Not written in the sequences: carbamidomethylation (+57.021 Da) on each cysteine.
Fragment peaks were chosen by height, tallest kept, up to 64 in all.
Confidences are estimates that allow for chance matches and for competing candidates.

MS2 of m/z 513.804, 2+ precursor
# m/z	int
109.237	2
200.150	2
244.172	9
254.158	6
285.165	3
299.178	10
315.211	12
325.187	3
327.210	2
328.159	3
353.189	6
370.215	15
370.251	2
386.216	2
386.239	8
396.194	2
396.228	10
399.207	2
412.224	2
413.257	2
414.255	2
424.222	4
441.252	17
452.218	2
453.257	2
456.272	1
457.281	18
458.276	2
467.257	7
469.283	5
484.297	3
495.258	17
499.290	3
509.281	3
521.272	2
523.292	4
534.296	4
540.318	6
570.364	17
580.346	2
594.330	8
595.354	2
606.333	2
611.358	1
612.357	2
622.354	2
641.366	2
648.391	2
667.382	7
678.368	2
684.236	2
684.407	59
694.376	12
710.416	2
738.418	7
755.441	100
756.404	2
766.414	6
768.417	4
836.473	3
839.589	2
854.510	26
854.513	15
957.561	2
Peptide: ATVANLAAAPK (high)
Chemical formula: C45H79N13O14; Cleavages seen: 6 of 10; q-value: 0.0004; Residues the ladder does not order: A1-T2, A8-K11
Annotation: b4-H2O (325.187); y4 (386.239); y5 (457.281); y10-H2O++ (469.283); y6 (570.364); b7 (641.366); y7-NH3 (667.382); y7 (684.407); b8-H2O (694.376); y8-NH3 (738.418); y8 (755.441); b9-NH3 (766.414); y9 (854.510)

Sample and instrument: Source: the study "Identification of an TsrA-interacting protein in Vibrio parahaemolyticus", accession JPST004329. Conditions of this sample: organism: Vibrio parahaemolyticus; strain: RIMD2210633. The sample was digested using trypsin.